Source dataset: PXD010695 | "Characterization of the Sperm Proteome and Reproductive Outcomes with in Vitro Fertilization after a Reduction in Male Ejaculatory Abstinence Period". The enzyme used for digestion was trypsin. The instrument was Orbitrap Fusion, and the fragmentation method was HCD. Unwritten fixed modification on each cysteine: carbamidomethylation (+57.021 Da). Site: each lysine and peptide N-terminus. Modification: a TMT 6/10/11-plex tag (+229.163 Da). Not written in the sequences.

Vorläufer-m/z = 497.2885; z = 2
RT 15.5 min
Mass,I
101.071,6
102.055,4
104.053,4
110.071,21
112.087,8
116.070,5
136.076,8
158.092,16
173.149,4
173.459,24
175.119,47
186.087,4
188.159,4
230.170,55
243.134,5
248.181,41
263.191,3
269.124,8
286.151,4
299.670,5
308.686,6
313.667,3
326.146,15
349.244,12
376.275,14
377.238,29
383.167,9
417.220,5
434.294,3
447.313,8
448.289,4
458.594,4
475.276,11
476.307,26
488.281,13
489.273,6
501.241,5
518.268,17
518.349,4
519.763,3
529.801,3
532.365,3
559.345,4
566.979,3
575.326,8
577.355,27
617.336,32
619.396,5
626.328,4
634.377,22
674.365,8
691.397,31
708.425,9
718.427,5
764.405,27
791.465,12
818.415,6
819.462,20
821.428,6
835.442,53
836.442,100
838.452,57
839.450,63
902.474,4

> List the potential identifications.
FVTGGQR 99%

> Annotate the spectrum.
101.071 imm(Q)
112.087 imm(R-NH3)
158.092 y1-NH3
175.119 y1
230.170 intact tag
286.151 y2-NH3
349.244 a1
377.238 b1
417.220 y4
476.307 b2
488.281 p-H2O++
501.241 y5-NH3
518.268 y5
559.345 b3-H2O
577.355 b3
617.336 y6
634.377 b4
691.397 b5
791.465 a6
819.462 b6

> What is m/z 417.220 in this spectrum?
That peak, m/z 417.220, is y4: the last 4 residues (GGQR), charge 1+.

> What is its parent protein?
WD repeat-containing protein 26 (WDR26, Q9H7D7), residues 461 to 467.

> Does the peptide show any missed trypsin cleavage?
Missed sites: 0.